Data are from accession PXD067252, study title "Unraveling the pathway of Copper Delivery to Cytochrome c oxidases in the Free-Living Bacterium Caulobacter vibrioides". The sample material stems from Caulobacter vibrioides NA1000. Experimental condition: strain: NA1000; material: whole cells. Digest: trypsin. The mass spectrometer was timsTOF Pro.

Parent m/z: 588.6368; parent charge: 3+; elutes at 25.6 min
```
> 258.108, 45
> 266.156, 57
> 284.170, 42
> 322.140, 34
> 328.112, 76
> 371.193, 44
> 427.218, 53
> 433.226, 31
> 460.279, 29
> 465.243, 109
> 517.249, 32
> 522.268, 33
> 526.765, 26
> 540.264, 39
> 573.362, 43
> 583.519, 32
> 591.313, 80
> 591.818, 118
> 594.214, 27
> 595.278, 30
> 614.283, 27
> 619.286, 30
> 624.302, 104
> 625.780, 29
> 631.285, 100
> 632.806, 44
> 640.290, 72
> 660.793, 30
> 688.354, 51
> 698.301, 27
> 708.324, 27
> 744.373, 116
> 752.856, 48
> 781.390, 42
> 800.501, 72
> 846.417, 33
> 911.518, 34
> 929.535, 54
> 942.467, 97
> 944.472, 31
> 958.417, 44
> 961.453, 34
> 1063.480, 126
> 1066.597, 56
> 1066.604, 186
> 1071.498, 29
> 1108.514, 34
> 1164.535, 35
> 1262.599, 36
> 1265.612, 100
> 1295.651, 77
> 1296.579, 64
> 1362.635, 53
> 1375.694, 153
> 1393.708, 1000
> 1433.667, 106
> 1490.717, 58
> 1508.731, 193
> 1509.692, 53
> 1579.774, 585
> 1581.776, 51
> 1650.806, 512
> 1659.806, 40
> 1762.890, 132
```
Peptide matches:
  LAADPDDHEARLELAK, 99%
Monoisotopic mass: 1762.8850 Da
Mass error: +2.0 ppm
Backbone bonds with an ion: 11 of 15
Precursor neutral mass: 1762.889 Da
Annotation:
```
> 258.108, 45 internal-AAD
> 266.156, 57 none
> 284.170, 42 none
> 322.140, 34 none
> 328.112, 76 internal-DPD
> 371.193, 44 b4
> 427.218, 53 none
> 433.226, 31 none
> 460.279, 29 y4
> 465.243, 109 none
> 517.249, 32 none
> 522.268, 33 none
> 526.765, 26 none
> 540.264, 39 none
> 573.362, 43 y5
> 583.519, 32 none
> 591.313, 80 y10²⁺
> 591.818, 118 none
> 594.214, 27 internal-PDDHE
> 595.278, 30 none
> 614.283, 27 none
> 619.286, 30 none
> 624.302, 104 none
> 625.780, 29 none
> 631.285, 100 none
> 632.806, 44 none
> 640.290, 72 none
> 660.793, 30 none
> 688.354, 51 y12-H2O²⁺
> 698.301, 27 b7
> 708.324, 27 none
> 744.373, 116 none
> 752.856, 48 none
> 781.390, 42 y14-H2O²⁺
> 800.501, 72 y7
> 846.417, 33 none
> 911.518, 34 none
> 929.535, 54 y8
> 942.467, 97 none
> 944.472, 31 none
> 958.417, 44 none
> 961.453, 34 none
> 1063.480, 126 none
> 1066.597, 56 y9
> 1066.604, 186 none
> 1071.498, 29 none
> 1108.514, 34 none
> 1164.535, 35 none
> 1262.599, 36 none
> 1265.612, 100 none
> 1295.651, 77 none
> 1296.579, 64 none
> 1362.635, 53 none
> 1375.694, 153 y12-H2O
> 1393.708, 1000 y12
> 1433.667, 106 b13
> 1490.717, 58 y13-H2O
> 1508.731, 193 y13
> 1509.692, 53 none
> 1579.774, 585 y14
> 1581.776, 51 none
> 1650.806, 512 y15
> 1659.806, 40 none
> 1762.890, 132 none
```